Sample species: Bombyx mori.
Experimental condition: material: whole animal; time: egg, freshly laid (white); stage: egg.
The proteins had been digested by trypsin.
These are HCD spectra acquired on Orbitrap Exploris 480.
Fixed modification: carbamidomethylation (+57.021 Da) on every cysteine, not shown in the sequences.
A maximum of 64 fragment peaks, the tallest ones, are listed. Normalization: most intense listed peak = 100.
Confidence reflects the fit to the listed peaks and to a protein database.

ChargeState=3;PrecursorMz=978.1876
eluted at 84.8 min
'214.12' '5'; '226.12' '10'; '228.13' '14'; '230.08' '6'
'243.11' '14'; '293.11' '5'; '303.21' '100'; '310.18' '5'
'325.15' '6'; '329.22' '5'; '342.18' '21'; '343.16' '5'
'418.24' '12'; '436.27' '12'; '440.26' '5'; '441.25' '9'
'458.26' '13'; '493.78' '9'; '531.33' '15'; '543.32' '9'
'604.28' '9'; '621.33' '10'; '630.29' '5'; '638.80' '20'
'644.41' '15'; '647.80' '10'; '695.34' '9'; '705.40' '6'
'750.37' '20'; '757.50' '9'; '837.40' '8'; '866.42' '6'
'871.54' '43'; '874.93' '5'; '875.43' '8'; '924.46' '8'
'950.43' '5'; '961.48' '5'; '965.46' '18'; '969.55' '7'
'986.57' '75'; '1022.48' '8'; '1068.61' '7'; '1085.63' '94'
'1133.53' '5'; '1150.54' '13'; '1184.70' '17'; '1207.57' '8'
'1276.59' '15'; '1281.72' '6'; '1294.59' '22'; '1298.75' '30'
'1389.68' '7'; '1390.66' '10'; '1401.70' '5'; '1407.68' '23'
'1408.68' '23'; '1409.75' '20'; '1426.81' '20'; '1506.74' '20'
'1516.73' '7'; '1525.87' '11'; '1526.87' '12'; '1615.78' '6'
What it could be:
1. KSLEYESQGQGSIVQNVVN(+0.98)NLIIDKR - 98%
PTMs: deamidation on N19
Formula: C126H210N36O44
Precursor mass error: +3.7 ppm
Measured neutral mass: 2931.541 Da
Ion assignments:
214.12: int NV
228.13: int VQ
230.08: int N(+0.98)N
243.11: int QN
293.11: int EY
303.21: y2
329.22: b3
342.18: int VQN
343.16: int N(+0.98)NL
418.24: y3
436.27: y7^2
440.26: b4-18
441.25: int VQNV
458.26: b4
493.78: y8^2
531.33: y4
543.32: y9^2
604.28: b11^2
621.33: b5
638.80: b12-18^2
644.41: y5
647.80: b12^2
695.34: b13-18^2
705.40: y12-17^2
750.37: b6
757.50: y6
837.40: b7
866.42: b16-17^2
871.54: y7
874.93: b16^2
875.43: b16^2 iso1
924.46: b17^2
965.46: b8
969.55: y8-17
986.57: y8
1022.48: b9
1068.61: y9-17
1085.63: y9
1150.54: b10
1184.70: y10
1207.57: b11
1276.59: b12-18
1281.72: y11-17
1294.59: b12
1298.75: y11
1389.68: b13-18
1390.66: b13-17
1407.68: b13
1408.68: b13 iso1
1426.81: y12
1506.74: b14
1525.87: y13
1526.87: y13 iso1